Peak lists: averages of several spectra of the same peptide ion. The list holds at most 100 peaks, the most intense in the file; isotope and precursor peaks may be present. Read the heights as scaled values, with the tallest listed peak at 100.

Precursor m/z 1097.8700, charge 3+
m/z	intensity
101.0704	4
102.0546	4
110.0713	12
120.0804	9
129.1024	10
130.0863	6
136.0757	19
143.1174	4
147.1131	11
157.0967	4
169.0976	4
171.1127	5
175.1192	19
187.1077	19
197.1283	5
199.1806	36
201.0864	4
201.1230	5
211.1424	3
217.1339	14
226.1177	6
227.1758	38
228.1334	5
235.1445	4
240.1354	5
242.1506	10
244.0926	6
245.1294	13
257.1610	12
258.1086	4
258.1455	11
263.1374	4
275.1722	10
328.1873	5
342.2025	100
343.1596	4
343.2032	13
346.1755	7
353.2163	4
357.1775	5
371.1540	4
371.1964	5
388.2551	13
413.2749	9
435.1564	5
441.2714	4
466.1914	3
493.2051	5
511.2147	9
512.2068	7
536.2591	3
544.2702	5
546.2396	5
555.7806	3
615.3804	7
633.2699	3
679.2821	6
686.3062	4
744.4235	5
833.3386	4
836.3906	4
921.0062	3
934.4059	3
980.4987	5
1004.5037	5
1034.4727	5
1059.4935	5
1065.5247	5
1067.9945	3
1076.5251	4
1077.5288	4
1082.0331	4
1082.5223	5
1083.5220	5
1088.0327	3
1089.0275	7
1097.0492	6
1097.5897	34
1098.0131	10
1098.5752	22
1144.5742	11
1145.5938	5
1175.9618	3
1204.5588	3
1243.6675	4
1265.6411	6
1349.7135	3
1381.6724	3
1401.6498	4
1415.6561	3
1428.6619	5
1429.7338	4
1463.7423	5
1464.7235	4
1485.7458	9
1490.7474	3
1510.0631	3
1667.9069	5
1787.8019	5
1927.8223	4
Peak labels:
imm(Q)	101.0704
imm(E)	102.0546
imm(F)	120.0804
y1-H2O	129.1024
y1-NH3	130.0863
imm(Y)	136.0757
y1	147.1131
VG internal	157.0967
VP internal	197.1283
a2	199.1806
PF-CO internal	217.1339
b2	227.1758
NI internal	228.1334
YV-CO internal	235.1445
IQ internal	242.1506
EN internal	244.0926
PF internal	245.1294
y2-H2O	257.1610
ADA internal	258.1086
y2-NH3	258.1455
YV internal	263.1374
y2	275.1722
LDV internal	328.1873
b3	342.2025
VEN internal	343.1596
b3 iso1	343.2032
PFT internal	346.1755
ENI internal	357.1775
y3	388.2551
a4	413.2749
TM[+15.9949]AD internal	435.1564
b4	441.2714
PFTM[+15.9949] internal	493.2051
y5	615.3804
PFTM[+15.9949]AD internal	679.2821
y6	744.4235
b9	1004.5037
precursor-CH4SO+++	1076.5251
y10	1144.5742
y10 iso1	1145.5938
y11	1243.6675
y13	1463.7423
y13 iso1	1464.7235
Putative IDs: {"LLDVPFTM[+15.9949]ADATTLTEAGYVGEDVENIIQK with a sodium ion in place of a proton (+21.982 Da) (unlocalised)": "90%"}
Protein match: ATP-dependent Clp protease ATP-binding subunit ClpX (clpX, P0A6H1)
Protein positions: 135-164
Species: Escherichia coli

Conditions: The sample analysed here came from Escherichia coli. Fragmentation technique: HCD.